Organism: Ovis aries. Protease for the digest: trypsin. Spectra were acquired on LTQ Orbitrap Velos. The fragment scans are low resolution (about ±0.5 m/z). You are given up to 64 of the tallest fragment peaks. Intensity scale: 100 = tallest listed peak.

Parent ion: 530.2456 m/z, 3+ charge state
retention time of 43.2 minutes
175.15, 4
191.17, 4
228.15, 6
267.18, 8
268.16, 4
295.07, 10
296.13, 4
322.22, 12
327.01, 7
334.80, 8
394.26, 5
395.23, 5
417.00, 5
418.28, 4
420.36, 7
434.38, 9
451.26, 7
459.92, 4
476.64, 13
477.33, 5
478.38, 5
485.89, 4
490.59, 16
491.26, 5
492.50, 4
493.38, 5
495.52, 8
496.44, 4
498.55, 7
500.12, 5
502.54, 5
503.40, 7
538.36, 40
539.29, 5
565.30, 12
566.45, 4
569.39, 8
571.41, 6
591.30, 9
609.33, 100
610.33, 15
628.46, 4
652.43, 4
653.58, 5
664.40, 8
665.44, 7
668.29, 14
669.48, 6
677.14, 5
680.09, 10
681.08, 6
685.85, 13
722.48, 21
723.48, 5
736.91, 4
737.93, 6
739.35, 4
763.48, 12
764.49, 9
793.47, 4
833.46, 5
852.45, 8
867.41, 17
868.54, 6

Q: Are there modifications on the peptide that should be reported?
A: Yes. Mods: carbamidomethylation on C5 and carbamidomethylation on C6.

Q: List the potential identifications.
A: {"AFKEC(+57.02)C(+57.02)AIASEFR": 0.99}

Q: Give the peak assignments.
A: 175.15 is y1; 191.17 is a2; 322.22 is y2; 434.38 is b7^2; 451.26 is y3; 477.33 is y8^2; 490.59 is b8^2; 538.36 is y4; 539.29 is y4 M+1; 591.30 is y5-18; 609.33 is y5; 610.33 is y5 M+1; 685.85 is y11^2; 722.48 is y6; 723.48 is y6 M+1; 793.47 is y7; 867.41 is b7; 868.54 is b7 M+1

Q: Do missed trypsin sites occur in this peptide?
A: Yes; the enzyme missed 1, after K3.

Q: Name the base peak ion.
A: m/z 609.33, ion y5, the last 5 residues (ASEFR), charge 1+.